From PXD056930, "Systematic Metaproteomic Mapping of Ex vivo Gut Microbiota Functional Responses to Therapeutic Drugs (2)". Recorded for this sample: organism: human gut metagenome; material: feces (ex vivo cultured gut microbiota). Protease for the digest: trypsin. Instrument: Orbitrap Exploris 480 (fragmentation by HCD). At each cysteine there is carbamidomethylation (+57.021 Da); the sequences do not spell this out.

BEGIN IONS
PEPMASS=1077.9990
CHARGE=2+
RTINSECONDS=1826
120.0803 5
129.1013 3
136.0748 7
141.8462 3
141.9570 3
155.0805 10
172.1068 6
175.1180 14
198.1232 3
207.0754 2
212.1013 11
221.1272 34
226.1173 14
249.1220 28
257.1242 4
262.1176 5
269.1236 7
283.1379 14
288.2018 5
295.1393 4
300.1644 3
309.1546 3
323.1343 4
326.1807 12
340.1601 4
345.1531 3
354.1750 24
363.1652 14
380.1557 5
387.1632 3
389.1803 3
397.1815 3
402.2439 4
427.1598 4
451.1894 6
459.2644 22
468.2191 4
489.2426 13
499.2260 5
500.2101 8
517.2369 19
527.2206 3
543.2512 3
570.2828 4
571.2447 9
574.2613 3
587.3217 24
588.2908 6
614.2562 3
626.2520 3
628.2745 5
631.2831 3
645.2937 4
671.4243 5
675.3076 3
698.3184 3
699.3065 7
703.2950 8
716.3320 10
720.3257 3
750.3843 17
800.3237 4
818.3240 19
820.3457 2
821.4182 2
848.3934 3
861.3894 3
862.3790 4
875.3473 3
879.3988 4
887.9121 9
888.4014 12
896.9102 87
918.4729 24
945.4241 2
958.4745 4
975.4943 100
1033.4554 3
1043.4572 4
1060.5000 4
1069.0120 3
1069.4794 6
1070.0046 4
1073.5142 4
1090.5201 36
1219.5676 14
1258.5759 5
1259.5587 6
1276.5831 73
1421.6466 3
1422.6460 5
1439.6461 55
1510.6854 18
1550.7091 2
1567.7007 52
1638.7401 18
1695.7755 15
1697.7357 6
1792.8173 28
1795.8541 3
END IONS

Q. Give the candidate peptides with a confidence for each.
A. TFNPGAGAYGEDGPAYQGNLR
Chance of being right: 0.99

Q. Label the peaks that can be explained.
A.
- immonium F, 120.0803
- immonium Y, 136.0748
- internal PG, 155.0805
- y(1), 175.1180
- internal NP, 212.1013
- a(2), 221.1272
- internal PGA, 226.1173
- b(2), 249.1220
- internal GAGA, 257.1242
- internal FN, 262.1176
- internal NPG, 269.1236
- internal PGAG, 283.1379
- y(2), 288.2018
- internal NPGA, 340.1601
- b(3)-H2O, 345.1531
- internal PGAGA, 354.1750
- b(3), 363.1652
- internal GPAY, 389.1803
- y(3), 402.2439
- y(4), 459.2644
- a(5), 489.2426
- b(5)-H2O, 499.2260
- b(5)-NH3, 500.2101
- b(5), 517.2369
- b(6)-NH3, 571.2447
- y(5), 587.3217
- b(7)-NH3, 628.2745
- internal PAYQGN, 631.2831
- b(7), 645.2937
- b(8)-H2O, 698.3184
- b(8)-NH3, 699.3065
- b(8), 716.3320
- y(13)++, 720.3257
- y(6), 750.3843
- y(7), 821.4182
- b(9)-H2O, 861.3894
- b(9), 879.3988
- y(18)-H2O++, 887.9121
- y(18)-NH3++, 888.4014
- y(18)++, 896.9102
- y(8), 918.4729
- y(19)-NH3++, 945.4241
- y(9)-NH3, 958.4745
- y(9), 975.4943
- p-NH3++, 1069.4794
- y(10), 1090.5201
- y(11), 1219.5676
- y(12)-H2O, 1258.5759
- y(12)-NH3, 1259.5587
- y(12), 1276.5831
- y(13)-H2O, 1421.6466
- y(13)-H2O 13C, 1422.6460
- y(13), 1439.6461
- y(14), 1510.6854
- y(15), 1567.7007
- y(16), 1638.7401
- y(17), 1695.7755
- y(18), 1792.8173

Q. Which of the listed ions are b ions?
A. b2, b3, b5, b7, b8 and b9.

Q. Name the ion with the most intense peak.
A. The ion at m/z 975.4943 is y(9), corresponding to the last 9 residues (GPAYQGNLR), charge 1+.

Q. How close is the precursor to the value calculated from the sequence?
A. The error is +3.2 ppm relative to the theoretical m/z of 1077.9956.